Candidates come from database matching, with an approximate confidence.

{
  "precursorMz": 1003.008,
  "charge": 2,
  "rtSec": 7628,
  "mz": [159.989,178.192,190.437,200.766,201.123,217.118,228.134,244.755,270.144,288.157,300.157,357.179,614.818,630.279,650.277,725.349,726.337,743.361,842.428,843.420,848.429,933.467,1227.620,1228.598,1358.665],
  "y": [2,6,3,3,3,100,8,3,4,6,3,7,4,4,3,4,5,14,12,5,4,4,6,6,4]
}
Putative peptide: VQETGDIVISNAYVDLAPT (90%)
Modifications: none
Elemental formula: C88H141N21O32
Protein: Peroxisomal multifunctional enzyme type 2 (HSD17B4, P51659)
Location: 590-608
Termini: one end was not made by the enzyme
Peak annotations:
  217.118 y2 +PT
  288.157 y3 +A
  228.134 b2 +VQ
  357.179 b3 +E
  630.279 b6 +TGD
  743.361 b7 +I
  842.428 b8 +V
  1227.620 b12
  270.144 y3-H2O
  725.349 b7-H2O
  726.337 b7-NH3
  201.123 int(IS)
  300.157 int(DLA)

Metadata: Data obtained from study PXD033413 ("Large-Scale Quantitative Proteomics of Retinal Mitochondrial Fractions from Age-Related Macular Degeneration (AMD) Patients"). Source organism: Homo sapiens. Conditions of this sample: material: retinal pigment epithelium, organelle-enriched fraction; clinical group: early AMD (Minnesota Grading System stage 2). Protease used: trypsin. The instrument in this experiment was Orbitrap Fusion Lumos.